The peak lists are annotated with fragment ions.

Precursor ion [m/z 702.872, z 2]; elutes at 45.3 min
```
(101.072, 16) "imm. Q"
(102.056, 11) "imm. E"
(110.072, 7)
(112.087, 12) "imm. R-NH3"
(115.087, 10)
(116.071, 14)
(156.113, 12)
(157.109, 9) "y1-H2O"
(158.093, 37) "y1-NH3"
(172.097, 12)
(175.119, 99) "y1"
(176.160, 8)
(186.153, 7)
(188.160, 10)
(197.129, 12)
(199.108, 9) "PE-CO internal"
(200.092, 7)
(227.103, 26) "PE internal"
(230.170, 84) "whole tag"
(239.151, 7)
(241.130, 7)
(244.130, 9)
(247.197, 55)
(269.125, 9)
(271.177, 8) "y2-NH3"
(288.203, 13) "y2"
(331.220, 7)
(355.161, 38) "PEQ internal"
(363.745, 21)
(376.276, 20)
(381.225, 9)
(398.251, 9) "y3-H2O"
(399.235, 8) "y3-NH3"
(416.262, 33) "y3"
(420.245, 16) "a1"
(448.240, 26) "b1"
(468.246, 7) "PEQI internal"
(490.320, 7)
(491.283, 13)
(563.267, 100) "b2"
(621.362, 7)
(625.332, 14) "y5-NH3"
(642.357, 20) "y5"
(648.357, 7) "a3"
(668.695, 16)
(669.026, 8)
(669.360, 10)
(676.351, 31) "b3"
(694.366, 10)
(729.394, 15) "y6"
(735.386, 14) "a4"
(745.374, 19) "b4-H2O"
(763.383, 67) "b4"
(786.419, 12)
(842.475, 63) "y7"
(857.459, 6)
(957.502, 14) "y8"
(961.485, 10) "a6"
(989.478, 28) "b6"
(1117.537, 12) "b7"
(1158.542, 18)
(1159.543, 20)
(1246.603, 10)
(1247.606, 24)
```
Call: [TMT6plex]-W[Dioxidation]DLSPEQIR
Probability: 0.90
Alternative assignments: -
Mods: a TMT 6/10/11-plex tag on the N-terminus and dioxidation on W1; Molecular formula: C59[13C]4H98N15[15N]O20; Cleavages seen: 7 of 8; Protein: Neurolysin, mitochondrial (Nln, Q91YP2); Neutral mass: 1403.729 Da

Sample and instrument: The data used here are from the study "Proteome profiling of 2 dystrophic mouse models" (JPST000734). This one is from Mus musculus. For digestion, trypsin was used. Instrument used: Q Exactive. Fragmentation used: HCD.